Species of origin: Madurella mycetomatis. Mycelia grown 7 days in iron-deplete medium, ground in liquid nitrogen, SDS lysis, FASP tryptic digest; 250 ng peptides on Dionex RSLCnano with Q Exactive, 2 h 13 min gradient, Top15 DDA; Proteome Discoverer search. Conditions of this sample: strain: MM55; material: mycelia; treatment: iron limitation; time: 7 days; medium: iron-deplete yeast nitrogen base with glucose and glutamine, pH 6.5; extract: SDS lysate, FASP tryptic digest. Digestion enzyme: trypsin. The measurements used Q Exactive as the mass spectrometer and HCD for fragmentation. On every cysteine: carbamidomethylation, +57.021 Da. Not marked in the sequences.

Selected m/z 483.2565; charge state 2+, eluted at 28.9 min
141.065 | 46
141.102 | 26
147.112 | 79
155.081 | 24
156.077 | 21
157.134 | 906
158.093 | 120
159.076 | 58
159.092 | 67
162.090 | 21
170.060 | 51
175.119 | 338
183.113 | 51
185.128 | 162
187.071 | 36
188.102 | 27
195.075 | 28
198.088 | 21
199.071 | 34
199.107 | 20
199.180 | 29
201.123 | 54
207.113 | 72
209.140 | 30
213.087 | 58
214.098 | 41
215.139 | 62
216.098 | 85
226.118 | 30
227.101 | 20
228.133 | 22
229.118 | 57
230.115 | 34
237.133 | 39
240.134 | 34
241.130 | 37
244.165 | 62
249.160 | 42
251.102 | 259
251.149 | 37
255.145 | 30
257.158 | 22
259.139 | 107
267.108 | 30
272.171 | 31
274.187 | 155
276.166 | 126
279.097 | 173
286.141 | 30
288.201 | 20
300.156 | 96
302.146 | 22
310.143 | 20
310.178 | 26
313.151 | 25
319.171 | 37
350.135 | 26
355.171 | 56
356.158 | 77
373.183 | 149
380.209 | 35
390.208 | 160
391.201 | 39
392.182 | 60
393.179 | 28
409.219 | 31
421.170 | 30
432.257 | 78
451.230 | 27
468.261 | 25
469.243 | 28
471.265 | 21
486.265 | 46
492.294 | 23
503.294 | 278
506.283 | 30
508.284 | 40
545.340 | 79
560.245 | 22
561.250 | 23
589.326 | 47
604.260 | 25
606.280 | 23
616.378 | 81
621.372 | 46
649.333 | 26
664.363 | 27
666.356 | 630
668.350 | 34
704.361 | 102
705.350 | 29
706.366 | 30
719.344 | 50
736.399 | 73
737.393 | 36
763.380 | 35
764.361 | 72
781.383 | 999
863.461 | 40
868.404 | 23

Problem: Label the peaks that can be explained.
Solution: 157.134: a2; 158.093: y1-NH3; 175.119: y1; 185.128: b2; 188.102: internal-NT-CO; 198.088: internal-NT-H2O; 201.123: internal-ID-CO; 216.098: internal-NT; 228.133: internal-LN; 229.118: internal-ID; 251.102: internal-DY-CO; 259.139: y2-NH3; 276.166: y2; 279.097: internal-DY; 300.156: b3; 373.183: y3-NH3; 390.208: y3; 392.182: internal-IDY; 486.265: y4-NH3; 503.294: y4; 649.333: y5-NH3; 666.356: y5; 763.380: y6-H2O; 764.361: y6-NH3; 781.383: y6

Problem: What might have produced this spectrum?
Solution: AIDYLNTR, 0.99